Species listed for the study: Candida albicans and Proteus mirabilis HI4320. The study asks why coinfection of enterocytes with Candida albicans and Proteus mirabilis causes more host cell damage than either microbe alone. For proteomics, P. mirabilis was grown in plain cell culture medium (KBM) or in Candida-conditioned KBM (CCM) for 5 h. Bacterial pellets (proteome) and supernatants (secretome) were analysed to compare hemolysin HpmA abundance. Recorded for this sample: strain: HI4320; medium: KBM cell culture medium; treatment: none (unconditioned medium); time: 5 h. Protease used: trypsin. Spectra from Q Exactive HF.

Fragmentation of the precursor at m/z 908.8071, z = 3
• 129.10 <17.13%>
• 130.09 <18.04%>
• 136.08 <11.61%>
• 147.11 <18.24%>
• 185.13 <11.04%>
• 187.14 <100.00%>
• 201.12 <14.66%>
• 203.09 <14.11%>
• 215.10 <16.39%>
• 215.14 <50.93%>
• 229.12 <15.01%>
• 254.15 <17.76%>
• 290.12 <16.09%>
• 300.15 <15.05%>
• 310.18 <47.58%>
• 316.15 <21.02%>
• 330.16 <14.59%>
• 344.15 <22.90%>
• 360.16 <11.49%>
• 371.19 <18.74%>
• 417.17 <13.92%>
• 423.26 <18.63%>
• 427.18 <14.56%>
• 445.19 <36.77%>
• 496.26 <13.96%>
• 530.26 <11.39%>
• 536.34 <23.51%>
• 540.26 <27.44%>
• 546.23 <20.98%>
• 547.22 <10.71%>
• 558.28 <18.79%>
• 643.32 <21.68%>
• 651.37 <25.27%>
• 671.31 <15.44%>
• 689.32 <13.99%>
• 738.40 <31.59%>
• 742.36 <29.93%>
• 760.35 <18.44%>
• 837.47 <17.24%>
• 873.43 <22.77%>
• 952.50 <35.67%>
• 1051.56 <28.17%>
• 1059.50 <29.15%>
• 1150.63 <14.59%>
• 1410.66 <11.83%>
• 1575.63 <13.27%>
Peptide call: TLDDIMAIADILTGMVVDVSDLLYK
Probability: 0.99
Modified residues: none
Chemical formula: C121H202N26O40S2
Theoretical neutral mass: 2723.4013 Da
Error: -0.7 ppm
Bond coverage: 18 of 24
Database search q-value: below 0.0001
From protein: Adenylosuccinate synthetase (purA, B4F271)
Precursor neutral mass: 2723.399 Da
Order taken from the database: T1-L2, A9-D10, I11-M15
Assignments:
147.11,y(1)
310.18,y(2)
423.26,y(3)
536.34,y(4)
651.37,y(5)
738.40,y(6)
837.47,y(7)
952.50,y(8)
1051.56,y(9)
1150.63,y(10)
215.14,b(2)
330.16,b(3)
445.19,b(4)
558.28,b(5)
689.32,b(6)
760.35,b(7)
873.43,b(8)
1059.50,b(10)
129.10,y(1)-H2O
130.09,y(1)-NH3
427.18,b(4)-H2O
540.26,b(5)-H2O
671.31,b(6)-H2O
187.14,a(2)
185.13,int AI
201.12,int LD-CO
203.09,int MA
215.10,int VD
229.12,int LD
290.12,int TGM
300.15,int IAD
316.15,int SDL
344.15,int LDD
360.16,int DIM
371.19,int AIAD
136.08,imm Y